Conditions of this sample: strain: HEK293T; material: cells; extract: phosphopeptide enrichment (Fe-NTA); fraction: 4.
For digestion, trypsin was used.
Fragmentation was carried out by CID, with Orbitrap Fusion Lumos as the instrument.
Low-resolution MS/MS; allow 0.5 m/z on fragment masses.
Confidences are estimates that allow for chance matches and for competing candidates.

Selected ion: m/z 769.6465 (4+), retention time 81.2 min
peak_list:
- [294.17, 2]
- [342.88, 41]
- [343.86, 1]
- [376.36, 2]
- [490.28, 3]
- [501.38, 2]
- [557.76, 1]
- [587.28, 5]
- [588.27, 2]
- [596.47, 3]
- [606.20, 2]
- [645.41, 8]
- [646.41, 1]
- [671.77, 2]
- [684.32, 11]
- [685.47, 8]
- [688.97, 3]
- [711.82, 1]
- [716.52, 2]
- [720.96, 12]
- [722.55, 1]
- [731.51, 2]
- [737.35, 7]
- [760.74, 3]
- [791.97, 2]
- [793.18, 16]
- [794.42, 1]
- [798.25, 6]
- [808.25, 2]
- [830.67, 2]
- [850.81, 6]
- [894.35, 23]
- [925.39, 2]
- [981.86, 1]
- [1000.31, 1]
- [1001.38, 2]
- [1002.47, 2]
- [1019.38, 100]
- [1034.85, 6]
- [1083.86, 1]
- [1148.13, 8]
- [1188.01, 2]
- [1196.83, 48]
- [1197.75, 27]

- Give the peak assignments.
  587.28 [y3]; 294.17 [y3++]; 684.32 [y4]; 342.88 [y4++]; 645.41 [y9++]; 688.97 [y10++]; 793.18 [b10++]; 850.81 [b11++]; 894.35 [b12++]; 1196.83 [b17++]; 596.47 [y9-H3PO4++]; 737.35 [y11-H2O++]; 1034.85 [b15-H3PO4++]; 588.27 [y3 13C]

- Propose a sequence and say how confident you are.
  (tmt)-EELAEAEIIK(tmt)DSPDS(ph)PEPPNK(tmt)
Match confidence: fairly high, 95%
Could also be: none

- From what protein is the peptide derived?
  Integrator complex subunit 13 (INTS13, Q9NVM9), residues 612 to 632.